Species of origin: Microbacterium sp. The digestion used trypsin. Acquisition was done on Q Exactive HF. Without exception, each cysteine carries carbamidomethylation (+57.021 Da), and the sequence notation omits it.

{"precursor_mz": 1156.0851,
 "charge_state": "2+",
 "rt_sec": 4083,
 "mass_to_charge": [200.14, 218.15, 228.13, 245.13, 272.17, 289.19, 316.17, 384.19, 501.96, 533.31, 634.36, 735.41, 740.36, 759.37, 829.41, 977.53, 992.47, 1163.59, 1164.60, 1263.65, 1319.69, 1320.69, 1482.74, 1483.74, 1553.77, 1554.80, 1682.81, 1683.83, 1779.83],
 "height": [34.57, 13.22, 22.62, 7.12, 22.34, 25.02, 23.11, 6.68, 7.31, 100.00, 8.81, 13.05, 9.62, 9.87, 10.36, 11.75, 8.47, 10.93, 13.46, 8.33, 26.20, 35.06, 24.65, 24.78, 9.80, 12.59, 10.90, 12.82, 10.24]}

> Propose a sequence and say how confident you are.
1. NIDGTKEAYGVADLETTPFAAK (prob. 0.90)

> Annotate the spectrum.
218.15 → y2
289.19 → y3
533.31 → y5
634.36 → y6
735.41 → y7
977.53 → y9
1163.59 → y11
1319.69 → y13
1482.74 → y14
1553.77 → y15
1682.81 → y16
228.13 → b2
829.41 → b8
992.47 → b9
740.36 → b7-H2O
200.14 → a2
245.13 → internal PF
316.17 → internal PFA
1320.69 → y13+i
1483.74 → y14+i

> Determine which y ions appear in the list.
y2, y3, y5, y6, y7, y9, y11, y13, y14, y15 and y16.

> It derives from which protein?
UPF0182 protein F6W70_05645 (F6W70_05645, A0AAD3ZZE3, Microbacterium maritypicum), residues 324 to 345; the same sequence is also encoded elsewhere (other genes: 2).